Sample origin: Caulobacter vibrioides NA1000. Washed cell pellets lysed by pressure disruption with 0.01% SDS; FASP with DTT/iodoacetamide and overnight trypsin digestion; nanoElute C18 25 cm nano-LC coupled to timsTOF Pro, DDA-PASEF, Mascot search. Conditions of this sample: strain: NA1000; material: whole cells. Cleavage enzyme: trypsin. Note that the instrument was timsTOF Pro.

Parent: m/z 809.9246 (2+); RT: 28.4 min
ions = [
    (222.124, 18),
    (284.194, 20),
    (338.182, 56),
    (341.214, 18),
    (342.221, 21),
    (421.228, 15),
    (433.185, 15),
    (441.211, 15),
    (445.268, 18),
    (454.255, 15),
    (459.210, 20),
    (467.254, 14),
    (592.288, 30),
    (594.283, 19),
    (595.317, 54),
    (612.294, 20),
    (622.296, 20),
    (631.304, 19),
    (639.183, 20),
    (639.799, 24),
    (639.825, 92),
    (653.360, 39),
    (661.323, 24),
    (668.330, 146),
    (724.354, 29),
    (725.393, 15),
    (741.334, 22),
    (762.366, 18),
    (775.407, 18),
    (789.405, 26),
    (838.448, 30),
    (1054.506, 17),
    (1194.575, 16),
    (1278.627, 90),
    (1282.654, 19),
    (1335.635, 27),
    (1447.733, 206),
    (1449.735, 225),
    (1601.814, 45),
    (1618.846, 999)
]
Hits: {"AVIGPQSELEKEYR": "90%"}
Molecular formula: C71H115N19O24
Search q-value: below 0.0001
From protein: Dual-specificity RNA pseudouridine synthase RluF (CCNA_00898, A0A0H3C4W2)
Position in protein: 145-158
Protein's organism: Caulobacter vibrioides
Observed mass: 1617.835 Da
Residues the ladder does not order: A1-I3, P5-S7, E8-L9, K11-E12, Y13-R14
Peak annotations: y2+ 338.182; y4+ 595.317; y5+ 724.354; y10+ 1278.627; y10++ 639.825; y11+ 1335.635; y11++ 668.330; b3+ 284.194; b4+ 341.214; b7+ 653.360; y10-NH3++ 631.304; internal SELE 459.210